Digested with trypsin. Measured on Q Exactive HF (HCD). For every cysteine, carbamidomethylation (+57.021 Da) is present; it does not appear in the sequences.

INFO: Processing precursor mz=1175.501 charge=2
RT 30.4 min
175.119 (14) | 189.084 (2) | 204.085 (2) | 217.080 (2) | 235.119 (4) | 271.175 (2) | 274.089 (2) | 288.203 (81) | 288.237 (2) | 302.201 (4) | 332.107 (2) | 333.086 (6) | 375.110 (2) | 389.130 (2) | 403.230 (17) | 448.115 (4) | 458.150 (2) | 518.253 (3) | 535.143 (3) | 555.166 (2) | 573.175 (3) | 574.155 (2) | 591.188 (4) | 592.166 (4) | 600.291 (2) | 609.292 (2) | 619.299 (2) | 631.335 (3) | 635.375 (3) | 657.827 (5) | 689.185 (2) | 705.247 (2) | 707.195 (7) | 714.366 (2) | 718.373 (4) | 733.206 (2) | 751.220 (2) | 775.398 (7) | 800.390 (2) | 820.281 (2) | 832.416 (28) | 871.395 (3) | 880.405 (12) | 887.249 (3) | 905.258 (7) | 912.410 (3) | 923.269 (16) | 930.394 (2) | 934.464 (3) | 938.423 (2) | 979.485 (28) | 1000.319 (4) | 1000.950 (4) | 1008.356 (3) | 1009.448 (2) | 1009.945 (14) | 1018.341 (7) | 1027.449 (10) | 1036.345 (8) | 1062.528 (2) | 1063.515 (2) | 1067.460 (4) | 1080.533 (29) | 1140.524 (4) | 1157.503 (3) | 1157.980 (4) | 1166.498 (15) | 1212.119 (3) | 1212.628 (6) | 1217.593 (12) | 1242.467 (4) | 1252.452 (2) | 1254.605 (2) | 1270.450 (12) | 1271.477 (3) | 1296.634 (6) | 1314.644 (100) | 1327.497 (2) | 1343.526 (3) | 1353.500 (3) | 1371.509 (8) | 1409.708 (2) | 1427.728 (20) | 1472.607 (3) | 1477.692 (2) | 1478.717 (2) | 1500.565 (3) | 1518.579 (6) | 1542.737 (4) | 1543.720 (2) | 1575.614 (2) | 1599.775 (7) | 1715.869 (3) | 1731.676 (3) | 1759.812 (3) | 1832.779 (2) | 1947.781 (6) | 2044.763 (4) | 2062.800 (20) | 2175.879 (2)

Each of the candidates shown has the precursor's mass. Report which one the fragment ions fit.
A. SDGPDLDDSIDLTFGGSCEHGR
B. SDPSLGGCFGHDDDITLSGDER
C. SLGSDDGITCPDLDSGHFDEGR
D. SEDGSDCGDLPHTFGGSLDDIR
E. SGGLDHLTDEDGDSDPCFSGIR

D
For the b and y ions, the match counts are 2 for A, 2 for B, 2 for C, 37 for D and 4 for E.

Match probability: 99%
Peak assignments:
1314.644,y12
288.203,y2
1080.533,y10
832.416,y8
979.485,y9
2062.800,b20
1427.728,y13
403.230,y3
923.269,b9
1166.498,precursor-H2O^2+
175.119,y1
1009.945,y19^2+
1217.593,y11
880.405,y16^2+
1270.450,b12
1371.509,b13
1036.345,b10
1599.775,y15
775.398,y7
905.258,b9-H2O
1018.341,b10-H2O
1518.579,b14
1947.781,b19
1296.634,y12-H2O
333.086,int(DCG)
657.827,y12^2+
1542.737,y14
591.188,b6
2044.763,b20-H2O
448.115,int(DCGD)
1067.460,y20^2+
718.373,y6
1000.950,y19-H2O^2+
235.119,int(PH)
1242.467,a12
1353.500,b13-H2O
1500.565,b14-H2O
1759.812,y16
871.395,y16-H2O^2+
631.335,y5
518.253,y4
1008.356,a10
573.175,b6-H2O
1062.528,y10-H2O
1575.614,b15
600.291,y11-H2O^2+
217.080,b2
609.292,y11^2+
271.175,y2-NH3
2175.879,b21
714.366,y13^2+
1409.708,y13-H2O
1063.515,y10-NH3
458.150,b5-H2O
332.107,b3
800.390,y15^2+
733.206,b7-H2O
751.220,b7
1252.452,b12-H2O
189.084,a2
389.130,b4